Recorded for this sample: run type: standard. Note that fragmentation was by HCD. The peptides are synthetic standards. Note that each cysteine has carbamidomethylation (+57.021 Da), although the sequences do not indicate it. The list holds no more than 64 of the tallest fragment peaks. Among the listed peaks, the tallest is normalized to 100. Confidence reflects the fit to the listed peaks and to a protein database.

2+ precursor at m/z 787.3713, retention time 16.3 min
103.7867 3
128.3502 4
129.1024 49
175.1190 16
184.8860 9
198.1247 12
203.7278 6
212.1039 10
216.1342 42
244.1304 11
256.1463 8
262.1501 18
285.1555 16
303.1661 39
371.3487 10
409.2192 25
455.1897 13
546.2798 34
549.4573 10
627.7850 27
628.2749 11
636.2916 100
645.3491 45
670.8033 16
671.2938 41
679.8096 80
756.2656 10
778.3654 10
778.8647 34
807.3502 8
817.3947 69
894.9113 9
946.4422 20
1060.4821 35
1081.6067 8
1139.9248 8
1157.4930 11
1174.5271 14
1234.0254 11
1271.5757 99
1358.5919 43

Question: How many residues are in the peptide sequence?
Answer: The peptide has 14 residues.

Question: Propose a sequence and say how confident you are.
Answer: SKSPNNEGDVHFSR (prob. 99%)

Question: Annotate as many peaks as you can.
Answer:
175.1190  y1+
262.1501  y2+
409.2192  y3+
546.2798  y4+
645.3491  y5+
817.3947  y7+
946.4422  y8+
1060.4821  y9+
1174.5271  y10+
1271.5757  y11+
636.2916  y11++
679.8096  y12++
216.1342  b2+
303.1661  b3+
1157.4930  y10-NH3+
627.7850  y11-NH3++
670.8033  y12-H2O++
671.2938  y12-NH3++
198.1247  b2-H2O+
285.1555  b3-H2O+
778.3654  precursor-H2O++
778.8647  precursor-NH3++
212.1039  int(PN)
455.1897  int(PNNE)

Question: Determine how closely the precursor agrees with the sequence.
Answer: The m/z calculates to 787.3713, so the error is 0.0 ppm.